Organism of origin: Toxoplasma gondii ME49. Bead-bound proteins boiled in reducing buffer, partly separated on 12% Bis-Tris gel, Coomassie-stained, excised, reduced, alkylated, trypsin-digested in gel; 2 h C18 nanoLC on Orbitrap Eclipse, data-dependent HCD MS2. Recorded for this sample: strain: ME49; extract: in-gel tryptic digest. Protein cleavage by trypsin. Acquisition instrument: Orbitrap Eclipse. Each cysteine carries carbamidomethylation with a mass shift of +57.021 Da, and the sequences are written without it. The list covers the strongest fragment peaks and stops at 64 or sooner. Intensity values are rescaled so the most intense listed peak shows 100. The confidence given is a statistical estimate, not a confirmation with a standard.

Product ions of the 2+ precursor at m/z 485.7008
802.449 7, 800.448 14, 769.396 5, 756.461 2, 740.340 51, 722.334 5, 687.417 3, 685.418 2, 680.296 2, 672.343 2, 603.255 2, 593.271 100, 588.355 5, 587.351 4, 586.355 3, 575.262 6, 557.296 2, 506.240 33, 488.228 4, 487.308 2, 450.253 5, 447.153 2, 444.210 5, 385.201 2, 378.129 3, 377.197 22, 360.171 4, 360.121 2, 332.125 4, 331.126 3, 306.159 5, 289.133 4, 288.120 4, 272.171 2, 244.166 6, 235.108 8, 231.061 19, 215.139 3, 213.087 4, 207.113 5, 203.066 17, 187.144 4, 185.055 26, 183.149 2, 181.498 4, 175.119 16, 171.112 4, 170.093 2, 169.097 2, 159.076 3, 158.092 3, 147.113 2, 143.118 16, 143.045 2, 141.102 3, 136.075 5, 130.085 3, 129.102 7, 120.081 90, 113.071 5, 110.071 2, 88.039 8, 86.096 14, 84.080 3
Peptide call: DDFSEAMR
Confidence in the match: 99%
PTMs: none | Molecular formula: C39H59N11O16S | Calculated monoisotopic mass: 969.3862 Da | Precursor error: +0.9 ppm | Intensity explained: 68% | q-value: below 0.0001 | Species: Toxoplasma gondii | Measured neutral mass: 969.387 Da
Explained peaks: 175.119 is y1; 306.159 is y2; 377.197 is y3; 506.240 is y4; 593.271 is y5; 740.340 is y6; 231.061 is b2; 378.129 is b3; 158.092 is y1-NH3; 289.133 is y2-NH3; 360.171 is y3-NH3; 488.228 is y4-H2O; 575.262 is y5-H2O; 722.334 is y6-H2O; 360.121 is b3-H2O; 447.153 is b4-H2O; 88.039 is a1; 203.066 is a2; 207.113 is int FS-CO; 235.108 is int FS; 288.120 is int SEA; 332.125 is int EAM; 120.081 is imm F